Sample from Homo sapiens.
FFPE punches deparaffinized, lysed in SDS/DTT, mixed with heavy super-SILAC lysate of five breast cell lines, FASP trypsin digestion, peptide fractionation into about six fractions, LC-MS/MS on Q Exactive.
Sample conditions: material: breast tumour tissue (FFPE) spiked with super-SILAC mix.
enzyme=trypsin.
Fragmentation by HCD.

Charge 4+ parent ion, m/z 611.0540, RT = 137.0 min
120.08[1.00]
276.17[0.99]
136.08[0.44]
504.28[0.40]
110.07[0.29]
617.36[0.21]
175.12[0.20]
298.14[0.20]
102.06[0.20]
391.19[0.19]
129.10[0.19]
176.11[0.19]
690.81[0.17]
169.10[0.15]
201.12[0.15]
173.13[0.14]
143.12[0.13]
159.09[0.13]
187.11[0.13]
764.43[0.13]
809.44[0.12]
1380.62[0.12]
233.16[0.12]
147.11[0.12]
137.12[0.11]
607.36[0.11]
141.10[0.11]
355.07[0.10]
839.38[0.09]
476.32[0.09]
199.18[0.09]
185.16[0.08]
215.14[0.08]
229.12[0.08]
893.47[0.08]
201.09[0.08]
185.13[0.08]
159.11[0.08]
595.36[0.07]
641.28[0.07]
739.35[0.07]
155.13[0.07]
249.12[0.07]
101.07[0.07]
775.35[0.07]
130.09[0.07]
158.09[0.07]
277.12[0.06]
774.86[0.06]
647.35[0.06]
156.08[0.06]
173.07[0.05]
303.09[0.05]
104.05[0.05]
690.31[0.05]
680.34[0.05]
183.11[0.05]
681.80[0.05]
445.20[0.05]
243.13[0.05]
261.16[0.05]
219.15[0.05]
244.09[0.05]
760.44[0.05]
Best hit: VSGQ[Deamidated]GLHEGHTFEPAEFIIDTR
Match confidence: high, 99%
Modifications: deamidation on Q4
Theoretical neutral mass: 2440.1659 Da
Precursor error: +8.6 ppm
Bonds covered: 11 of 21
Protein: Filamin-A (FLNA, P21333)
Protein positions: 2052-2073
Species: Homo sapiens
Neutral mass: 2440.187 Da
Order not shown by the fragments: V1-S2, G3-H7, E8-E13
Peak identities:
- y1, 175.12
- y2, 276.17
- y3, 391.19
- y4, 504.28
- y5, 617.36
- y6, 764.43
- y7, 893.47
- b2, 187.11
- b7, 680.34
- b13, 1380.62
- b13++, 690.81
- b14++, 739.35
- b15++, 774.86
- b16++, 839.38
- y1-NH3, 158.09
- b2-H2O, 169.10
- b13-H2O++, 681.80
- a2, 159.11
- internal AE, 201.09
- internal ID-CO, 201.12
- internal ID, 229.12
- internal FI-CO, 233.16
- internal GQ[Deamidated]G, 244.09
- internal TF, 249.12
- internal FI, 261.16
- internal FE, 277.12
- internal EPA, 298.14
- imm. E, 102.06
- imm. H, 110.07
- imm. F, 120.08